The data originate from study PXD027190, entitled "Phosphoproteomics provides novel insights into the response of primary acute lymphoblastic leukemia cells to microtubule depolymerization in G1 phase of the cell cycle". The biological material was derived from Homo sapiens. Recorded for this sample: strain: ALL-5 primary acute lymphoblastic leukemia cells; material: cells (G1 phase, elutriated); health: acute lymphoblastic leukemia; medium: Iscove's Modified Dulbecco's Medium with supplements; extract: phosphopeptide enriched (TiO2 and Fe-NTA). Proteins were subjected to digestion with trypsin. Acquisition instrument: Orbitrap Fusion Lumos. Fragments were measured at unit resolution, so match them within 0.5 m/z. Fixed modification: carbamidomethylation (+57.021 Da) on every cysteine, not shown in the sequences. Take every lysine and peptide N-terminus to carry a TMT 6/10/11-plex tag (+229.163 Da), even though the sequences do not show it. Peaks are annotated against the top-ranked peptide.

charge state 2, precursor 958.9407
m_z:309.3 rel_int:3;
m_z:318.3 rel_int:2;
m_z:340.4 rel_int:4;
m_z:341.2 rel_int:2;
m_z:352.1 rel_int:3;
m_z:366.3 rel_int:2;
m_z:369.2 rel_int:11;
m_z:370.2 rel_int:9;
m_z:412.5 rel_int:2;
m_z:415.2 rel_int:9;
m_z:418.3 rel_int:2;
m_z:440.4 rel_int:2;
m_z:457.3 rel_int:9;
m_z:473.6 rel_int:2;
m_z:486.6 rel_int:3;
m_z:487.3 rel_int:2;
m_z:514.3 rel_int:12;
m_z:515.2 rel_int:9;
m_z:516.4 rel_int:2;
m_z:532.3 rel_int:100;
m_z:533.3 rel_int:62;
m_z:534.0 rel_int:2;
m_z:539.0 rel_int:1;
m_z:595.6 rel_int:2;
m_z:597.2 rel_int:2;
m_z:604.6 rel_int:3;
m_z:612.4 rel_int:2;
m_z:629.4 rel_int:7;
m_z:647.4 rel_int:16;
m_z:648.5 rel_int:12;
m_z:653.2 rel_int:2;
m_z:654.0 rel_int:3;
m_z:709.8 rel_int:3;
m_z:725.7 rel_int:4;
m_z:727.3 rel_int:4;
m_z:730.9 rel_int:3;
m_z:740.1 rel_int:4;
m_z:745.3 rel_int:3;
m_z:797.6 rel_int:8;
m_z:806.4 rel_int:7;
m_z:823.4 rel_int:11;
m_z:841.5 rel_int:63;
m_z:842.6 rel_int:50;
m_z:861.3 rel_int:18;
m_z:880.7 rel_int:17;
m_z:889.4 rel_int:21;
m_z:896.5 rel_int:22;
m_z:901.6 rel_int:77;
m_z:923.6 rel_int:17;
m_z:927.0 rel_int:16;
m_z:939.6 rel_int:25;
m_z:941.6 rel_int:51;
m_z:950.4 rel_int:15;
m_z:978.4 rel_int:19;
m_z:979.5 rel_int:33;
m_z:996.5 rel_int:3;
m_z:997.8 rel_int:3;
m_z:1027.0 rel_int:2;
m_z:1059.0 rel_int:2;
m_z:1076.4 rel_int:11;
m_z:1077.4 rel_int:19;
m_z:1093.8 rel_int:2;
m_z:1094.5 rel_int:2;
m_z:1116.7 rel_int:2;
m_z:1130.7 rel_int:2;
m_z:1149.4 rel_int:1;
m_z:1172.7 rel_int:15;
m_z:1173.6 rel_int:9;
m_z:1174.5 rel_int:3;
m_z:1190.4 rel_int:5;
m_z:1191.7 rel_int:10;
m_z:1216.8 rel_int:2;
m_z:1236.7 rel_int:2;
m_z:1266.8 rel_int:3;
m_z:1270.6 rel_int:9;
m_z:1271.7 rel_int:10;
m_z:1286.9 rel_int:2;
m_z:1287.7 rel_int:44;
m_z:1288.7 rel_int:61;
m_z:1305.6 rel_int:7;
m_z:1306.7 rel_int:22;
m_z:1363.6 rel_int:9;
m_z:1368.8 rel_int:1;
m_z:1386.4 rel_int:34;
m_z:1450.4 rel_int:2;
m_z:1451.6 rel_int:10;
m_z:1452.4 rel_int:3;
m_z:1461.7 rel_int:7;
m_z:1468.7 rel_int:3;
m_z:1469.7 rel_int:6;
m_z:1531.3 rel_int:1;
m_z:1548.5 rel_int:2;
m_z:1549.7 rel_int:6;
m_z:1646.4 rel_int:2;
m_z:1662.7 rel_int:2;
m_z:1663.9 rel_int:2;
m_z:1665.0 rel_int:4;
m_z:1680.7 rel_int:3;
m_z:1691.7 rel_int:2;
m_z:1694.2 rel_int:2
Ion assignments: 352.1 y3-NH3 | 369.2 y3 | 440.4 b2-NH3 | 457.3 b2 | 514.3 y4-H2O | 532.3 y4 | 629.4 y5-H2O | 647.4 y5 | 730.9 y12²⁺ | 745.3 y6-NH3 | 841.5 b6 | 978.4 y8-H3PO4 | 1076.4 y8 | 1172.7 b9-H3PO4 | 1173.6 b9-H3PO4 13C | 1191.7 y9 | 1270.6 b9 | 1287.7 b10-H3PO4 | 1363.6 y11
Peptide call: ARPATDS[+79.9663]FDDYPPR - 99%
Modifications: phosphorylation on S7 | Formula: C78[13C]4H123N21[15N]O29P | Precursor mass error: -0.0 ppm | Matched intensity: 31% | Protein match: Eukaryotic translation initiation factor 4B (EIF4B, P23588) | Organism: Homo sapiens